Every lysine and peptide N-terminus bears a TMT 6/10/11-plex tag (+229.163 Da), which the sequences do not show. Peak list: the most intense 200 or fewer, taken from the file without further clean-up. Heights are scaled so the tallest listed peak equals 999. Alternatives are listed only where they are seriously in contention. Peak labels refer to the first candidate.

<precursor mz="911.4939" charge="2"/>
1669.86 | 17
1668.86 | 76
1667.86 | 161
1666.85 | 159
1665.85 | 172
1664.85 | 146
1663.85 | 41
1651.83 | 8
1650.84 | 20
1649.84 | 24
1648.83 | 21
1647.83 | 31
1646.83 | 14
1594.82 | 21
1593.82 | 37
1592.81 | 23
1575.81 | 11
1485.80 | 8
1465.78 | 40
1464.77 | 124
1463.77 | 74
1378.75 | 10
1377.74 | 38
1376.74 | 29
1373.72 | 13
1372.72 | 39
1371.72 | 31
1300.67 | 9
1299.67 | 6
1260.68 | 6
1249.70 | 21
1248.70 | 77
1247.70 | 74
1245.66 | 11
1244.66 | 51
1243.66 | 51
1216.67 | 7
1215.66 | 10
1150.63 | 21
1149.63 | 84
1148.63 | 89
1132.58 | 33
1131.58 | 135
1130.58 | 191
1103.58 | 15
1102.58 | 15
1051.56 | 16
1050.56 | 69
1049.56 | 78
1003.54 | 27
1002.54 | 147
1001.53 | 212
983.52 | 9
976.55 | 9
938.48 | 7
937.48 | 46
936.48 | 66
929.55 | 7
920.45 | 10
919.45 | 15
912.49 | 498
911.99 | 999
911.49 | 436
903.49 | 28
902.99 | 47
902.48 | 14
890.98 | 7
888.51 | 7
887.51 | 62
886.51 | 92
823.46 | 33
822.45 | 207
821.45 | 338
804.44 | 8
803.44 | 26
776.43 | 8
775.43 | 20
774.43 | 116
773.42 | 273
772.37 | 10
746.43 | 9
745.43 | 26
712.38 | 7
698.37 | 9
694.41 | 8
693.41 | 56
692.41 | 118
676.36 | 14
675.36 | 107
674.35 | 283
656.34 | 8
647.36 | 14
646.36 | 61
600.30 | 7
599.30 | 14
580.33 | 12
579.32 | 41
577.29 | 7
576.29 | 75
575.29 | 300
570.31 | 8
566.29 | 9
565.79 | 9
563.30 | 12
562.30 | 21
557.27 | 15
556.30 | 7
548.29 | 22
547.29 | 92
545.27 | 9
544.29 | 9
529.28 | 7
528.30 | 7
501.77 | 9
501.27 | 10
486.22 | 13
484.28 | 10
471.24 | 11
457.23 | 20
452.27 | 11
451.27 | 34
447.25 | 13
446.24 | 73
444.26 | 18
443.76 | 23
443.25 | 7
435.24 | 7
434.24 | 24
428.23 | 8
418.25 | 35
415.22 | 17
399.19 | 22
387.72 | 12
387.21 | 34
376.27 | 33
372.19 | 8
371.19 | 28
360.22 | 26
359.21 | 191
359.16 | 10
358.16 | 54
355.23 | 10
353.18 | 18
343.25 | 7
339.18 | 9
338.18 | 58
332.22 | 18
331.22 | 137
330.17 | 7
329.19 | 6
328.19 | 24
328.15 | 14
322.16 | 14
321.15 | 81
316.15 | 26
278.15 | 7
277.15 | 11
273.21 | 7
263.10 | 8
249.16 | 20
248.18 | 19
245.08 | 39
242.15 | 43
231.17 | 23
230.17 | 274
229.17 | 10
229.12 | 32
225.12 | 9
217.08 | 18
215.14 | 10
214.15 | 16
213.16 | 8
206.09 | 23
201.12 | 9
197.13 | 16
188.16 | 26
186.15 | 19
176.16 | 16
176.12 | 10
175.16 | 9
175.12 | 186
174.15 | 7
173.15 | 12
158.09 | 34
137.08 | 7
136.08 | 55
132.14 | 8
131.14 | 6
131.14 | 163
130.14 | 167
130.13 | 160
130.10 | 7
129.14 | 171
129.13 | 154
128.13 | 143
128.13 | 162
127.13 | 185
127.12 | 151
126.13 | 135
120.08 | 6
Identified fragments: y1 +R at 175.12 | y2 +Y at 338.18 | y3 +I at 451.27 | y4 +Q at 579.32 | y5 +I at 692.41 | y6 +E at 821.45 | y7 +D at 936.48 | y8 +L at 1049.56 | y9 +V at 1148.63 | y10 +V at 1247.70 | y11 +E at 1376.74 | y12 +S at 1463.77 | b1 +E at 359.21 | b2 +S at 446.24 | b3 +E at 575.29 | b4 +V at 674.35 | b5 +V at 773.42 | b6 +L at 886.51 | b7 +D at 1001.53 | b8 +E at 1130.58 | b9 +I at 1243.66 | b10 +Q at 1371.72 | y1-NH3 at 158.09 | y2-NH3 at 321.15 | y3-NH3 at 434.24 | y4-NH3 at 562.30 | y6-H2O at 803.44 | y7-NH3 at 919.45 | b2-H2O at 428.23 | b3-H2O at 557.27 | b4-H2O at 656.34 | b7-H2O at 983.52 | a1 at 331.22 | a2 at 418.25 | a3 at 547.29 | a4 at 646.36 | a5 at 745.43 | a8 at 1102.58 | a9 at 1215.66 | precursor-H2O^2 at 902.48 | precursor^2 at 911.49 | internal-EV-CO at 201.12 | internal-VL at 213.16 | internal-IQ-CO at 214.15 | internal-SE at 217.08 | internal-EV at 229.12 | internal-IQ at 242.15 | internal-DE at 245.08 | internal-IY-CO at 249.16 | internal-IY at 277.15 | internal-SEV at 316.15 | internal-EVV at 328.19 | internal-EIQ-H2O at 353.18 | internal-IQI at 355.23 | internal-LDE at 358.16 | internal-EIQ at 371.19 | internal-SEVV at 415.22 | internal-VLDE at 457.23 | internal-LDEI at 471.24 | internal-EIQI at 484.28 | internal-DEIQ at 486.22 | imm Y at 136.08 | cleaved tag at 230.17 | reporter ion at 126.13 | reporter ion at 127.12 | reporter ion at 127.13 | reporter ion at 128.13 | reporter ion at 128.13 | reporter ion at 129.13 | reporter ion at 129.14 | reporter ion at 130.13 | reporter ion at 130.14 | reporter ion at 131.14 | reporter ion at 131.14 | reporter ion iso1 at 132.14 | imm Y iso1 at 137.08 | y1 iso1 at 176.12 | cleaved tag iso1 at 231.17 | y2-NH3 iso1 at 322.16 | internal-EVV iso1 at 329.19 | a1 iso1 at 332.22 | y2 iso1 at 339.18 | internal-LDE iso1 at 359.16 | b1 iso1 at 360.22 | internal-EIQ iso1 at 372.19 | y3-NH3 iso1 at 435.24 | b2 iso1 at 447.25 | y3 iso1 at 452.27 | a3 iso1 at 548.29 | y4-NH3 iso1 at 563.30 | b3 iso1 at 576.29 | b3 iso2 at 577.29 | y4 iso1 at 580.33 | a4 iso1 at 647.36 | b4 iso1 at 675.36 | b4 iso2 at 676.36 | y5 iso1 at 693.41 | y5 iso2 at 694.41 | a5 iso1 at 746.43 | b5 iso1 at 774.43 | b5 iso2 at 775.43 | b5 iso3 at 776.43 | y6-H2O iso1 at 804.44 | y6 iso1 at 822.45 | y6 iso2 at 823.46 | b6 iso1 at 887.51 | b6 iso2 at 888.51 | y7-NH3 iso1 at 920.45 | y7 iso1 at 937.48 | y7 iso2 at 938.48 | b7 iso1 at 1002.54 | b7 iso2 at 1003.54 | y8 iso1 at 1050.56 | y8 iso2 at 1051.56 | a8 iso1 at 1103.58 | b8 iso1 at 1131.58 | b8 iso2 at 1132.58 | y9 iso1 at 1149.63 | y9 iso2 at 1150.63 | a9 iso1 at 1216.67 | b9 iso1 at 1244.66 | b9 iso2 at 1245.66 | y10 iso1 at 1248.70 | y10 iso2 at 1249.70 | b10 iso1 at 1372.72 | b10 iso2 at 1373.72 | y11 iso1 at 1377.74 | y11 iso2 at 1378.75 | y12 iso1 at 1464.77 | y12 iso2 at 1465.78
Call: ESEVVLDEIQIYR
Confidence: confident, 99%
Mods: only the fixed ones
Chemical formula: C78[13C]4H133N18[15N]O27
Calculated mass: 1820.9723 Da
Precursor mass error: +0.5 ppm
Protein match: GH09096p (cyri, Q7K1H0)
Protein positions: 49-61
Organism: Drosophila melanogaster
Precursor neutral mass: 1820.973 Da
Stretches of unproven order: none

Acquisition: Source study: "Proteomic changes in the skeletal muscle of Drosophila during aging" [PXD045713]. organism=Drosophila melanogaster. The sample: run type: fraction series; strain: w1118; material: thorax (skeletal muscle), male; mixed conditions: age 1 week and 8 weeks; fraction: 2. Protease for the digest: trypsin. Acquisition details: instrument Orbitrap Fusion, fragmentation HCD.